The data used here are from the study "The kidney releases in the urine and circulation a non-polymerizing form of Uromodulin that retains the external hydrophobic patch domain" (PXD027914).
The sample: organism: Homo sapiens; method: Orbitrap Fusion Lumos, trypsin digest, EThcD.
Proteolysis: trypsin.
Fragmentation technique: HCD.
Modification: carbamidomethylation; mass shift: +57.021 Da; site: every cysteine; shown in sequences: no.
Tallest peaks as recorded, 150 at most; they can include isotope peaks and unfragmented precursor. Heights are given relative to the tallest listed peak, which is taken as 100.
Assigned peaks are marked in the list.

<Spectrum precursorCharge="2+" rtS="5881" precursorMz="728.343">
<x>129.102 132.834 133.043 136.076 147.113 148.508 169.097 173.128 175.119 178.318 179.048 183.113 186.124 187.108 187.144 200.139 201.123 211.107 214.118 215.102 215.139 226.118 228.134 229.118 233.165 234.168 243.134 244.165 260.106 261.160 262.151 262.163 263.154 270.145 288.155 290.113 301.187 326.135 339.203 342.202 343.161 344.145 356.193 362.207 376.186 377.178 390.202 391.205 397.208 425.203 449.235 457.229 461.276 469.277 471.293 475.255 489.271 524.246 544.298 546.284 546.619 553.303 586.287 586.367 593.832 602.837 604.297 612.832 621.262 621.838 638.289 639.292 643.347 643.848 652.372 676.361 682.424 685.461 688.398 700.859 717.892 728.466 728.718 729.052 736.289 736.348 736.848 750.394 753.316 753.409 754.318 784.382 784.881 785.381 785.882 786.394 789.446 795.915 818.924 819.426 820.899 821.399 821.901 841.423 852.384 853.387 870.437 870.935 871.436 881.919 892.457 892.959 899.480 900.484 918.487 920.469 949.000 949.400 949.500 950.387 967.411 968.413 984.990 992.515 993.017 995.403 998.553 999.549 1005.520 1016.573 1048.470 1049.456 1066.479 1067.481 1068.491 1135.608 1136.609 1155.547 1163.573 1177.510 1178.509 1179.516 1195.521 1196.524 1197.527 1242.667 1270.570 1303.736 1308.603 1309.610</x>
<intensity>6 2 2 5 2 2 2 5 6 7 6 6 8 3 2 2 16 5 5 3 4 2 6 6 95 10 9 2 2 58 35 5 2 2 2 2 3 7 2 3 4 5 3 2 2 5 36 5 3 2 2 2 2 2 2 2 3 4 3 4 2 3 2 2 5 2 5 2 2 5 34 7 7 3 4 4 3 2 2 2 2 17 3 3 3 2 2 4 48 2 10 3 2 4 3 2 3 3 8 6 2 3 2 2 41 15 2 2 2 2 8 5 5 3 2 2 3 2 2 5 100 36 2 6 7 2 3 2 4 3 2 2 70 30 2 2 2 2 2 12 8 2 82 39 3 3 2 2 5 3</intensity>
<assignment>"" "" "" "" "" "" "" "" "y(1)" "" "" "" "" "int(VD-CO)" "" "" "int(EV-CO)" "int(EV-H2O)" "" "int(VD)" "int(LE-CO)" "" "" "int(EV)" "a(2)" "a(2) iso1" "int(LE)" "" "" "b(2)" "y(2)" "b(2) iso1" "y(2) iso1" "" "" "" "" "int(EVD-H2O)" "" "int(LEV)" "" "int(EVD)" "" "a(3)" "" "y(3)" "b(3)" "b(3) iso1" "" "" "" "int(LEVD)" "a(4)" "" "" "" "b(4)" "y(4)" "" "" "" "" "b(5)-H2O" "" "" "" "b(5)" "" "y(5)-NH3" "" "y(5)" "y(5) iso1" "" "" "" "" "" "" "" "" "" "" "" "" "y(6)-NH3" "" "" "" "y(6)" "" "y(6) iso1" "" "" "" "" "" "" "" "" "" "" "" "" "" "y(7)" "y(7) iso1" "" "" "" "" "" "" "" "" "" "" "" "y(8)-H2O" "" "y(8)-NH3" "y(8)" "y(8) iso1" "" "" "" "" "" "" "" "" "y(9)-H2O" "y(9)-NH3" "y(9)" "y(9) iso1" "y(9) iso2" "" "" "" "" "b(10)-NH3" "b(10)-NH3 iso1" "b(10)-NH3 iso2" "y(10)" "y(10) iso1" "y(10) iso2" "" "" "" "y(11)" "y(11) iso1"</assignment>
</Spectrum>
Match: FLEVDVDNFDSR (confidence 0.99)
Modifications: none
Calculated mass: 1454.6678 Da
Cleavages seen: 11 of 11
Neutral mass: 1454.671 Da
Order not fixed by the main ion series: none